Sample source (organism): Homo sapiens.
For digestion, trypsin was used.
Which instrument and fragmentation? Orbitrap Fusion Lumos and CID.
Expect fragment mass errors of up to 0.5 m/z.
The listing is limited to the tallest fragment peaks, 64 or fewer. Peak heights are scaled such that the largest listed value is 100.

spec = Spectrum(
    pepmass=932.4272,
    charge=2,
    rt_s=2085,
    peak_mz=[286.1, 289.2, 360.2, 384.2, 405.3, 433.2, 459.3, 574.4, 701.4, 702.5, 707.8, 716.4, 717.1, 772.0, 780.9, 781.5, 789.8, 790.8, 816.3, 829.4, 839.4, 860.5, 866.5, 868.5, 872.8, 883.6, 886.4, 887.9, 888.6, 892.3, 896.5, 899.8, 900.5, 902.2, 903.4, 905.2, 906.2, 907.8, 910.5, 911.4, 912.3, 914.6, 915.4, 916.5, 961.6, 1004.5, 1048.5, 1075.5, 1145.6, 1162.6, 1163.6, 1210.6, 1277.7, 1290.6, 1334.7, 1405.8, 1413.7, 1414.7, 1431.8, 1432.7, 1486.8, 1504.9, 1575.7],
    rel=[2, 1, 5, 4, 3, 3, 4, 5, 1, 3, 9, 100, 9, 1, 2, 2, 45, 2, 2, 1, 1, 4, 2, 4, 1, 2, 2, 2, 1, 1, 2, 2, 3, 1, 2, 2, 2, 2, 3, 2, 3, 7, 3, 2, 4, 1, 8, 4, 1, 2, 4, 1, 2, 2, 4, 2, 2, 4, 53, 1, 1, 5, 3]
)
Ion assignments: 716.4 [y14++]; 1431.8 [y14]; 789.8 [y15++]; 707.8 [y14-H2O++ or y14-NH3++]; 1048.5 [y10]; 1504.9 [b15]; 360.2 [y3]; 574.4 [y5]; 860.5 [y8]; 1075.5 [b11]; 961.6 [y9]; 1334.7 [y13]; 1163.6 [y11]; 1414.7 [y14-NH3]; 459.3 [y4]; 702.5 [y6]; 433.2 [b4]; 1575.7 [b16]; 405.3 [a4]; 1290.6 [b13]; 780.9 [y15-H2O++]; 903.4 [b9]; 816.3 [b8]; 1277.7 [y12]; 886.4 [b9-NH3]; 286.1 [b3]; 1405.8 [b14]; 1162.6 [b12]; 1413.7 [y14-H2O]; 1004.5 [b10]; 1432.7 [y14 13C]; 701.4 [b7]
Candidate: ADVFPGNDSTASQDVANR
ID confidence: high
Other candidates: nothing close
Mods: none; Elemental formula: C76H118N24O31; Theoretical neutral mass: 1862.8395 Da; Mass error: +0.2 ppm; Intensity explained: 81%; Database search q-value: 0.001